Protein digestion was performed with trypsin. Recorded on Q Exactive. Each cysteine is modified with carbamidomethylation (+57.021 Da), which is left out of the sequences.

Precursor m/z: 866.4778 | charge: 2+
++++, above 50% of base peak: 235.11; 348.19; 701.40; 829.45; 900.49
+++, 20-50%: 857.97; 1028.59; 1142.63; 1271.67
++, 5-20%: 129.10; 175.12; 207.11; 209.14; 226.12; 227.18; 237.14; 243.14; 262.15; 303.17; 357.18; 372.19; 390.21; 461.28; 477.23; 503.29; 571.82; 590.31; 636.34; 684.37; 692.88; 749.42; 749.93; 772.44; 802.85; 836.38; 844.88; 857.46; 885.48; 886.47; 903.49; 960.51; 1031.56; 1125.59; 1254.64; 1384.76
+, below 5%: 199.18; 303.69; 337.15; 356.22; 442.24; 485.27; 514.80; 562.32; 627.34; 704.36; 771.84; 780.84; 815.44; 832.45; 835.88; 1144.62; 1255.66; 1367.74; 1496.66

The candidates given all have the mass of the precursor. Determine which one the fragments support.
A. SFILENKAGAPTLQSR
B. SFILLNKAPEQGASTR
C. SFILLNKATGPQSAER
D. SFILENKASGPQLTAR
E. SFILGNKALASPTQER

Answer: A

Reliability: 0.99
Interpreted peaks:
y1 175.12
y2 262.15
y3 390.21
y4 503.29
y6 701.40
y7 772.44
y8 829.45
y9 900.49
y10 1028.59
y10²⁺ 514.80
y11 1142.63
y11²⁺ 571.82
y12 1271.67
y12²⁺ 636.34
y13 1384.76
y13²⁺ 692.88
y14²⁺ 749.42
b2 235.11
b3 348.19
b4 461.28
b5 590.31
b6 704.36
b8 903.49
b9 960.51
b10 1031.56
y6-NH3 684.37
y11-NH3 1125.59
y12-NH3 1254.64
y12-H2O²⁺ 627.34
y13-NH3 1367.74
b7-NH3 815.44
b8-H2O 885.48
b8-NH3 886.47
a2 207.11
a5 562.32
prec-H2O²⁺ 857.46
prec-NH3²⁺ 857.97
internal-IL-CO 199.18
internal-GAP 226.12
internal-IL 227.18
internal-ILE 356.22
internal-LEN 357.18
internal-ENK 372.19
internal-LENK 485.27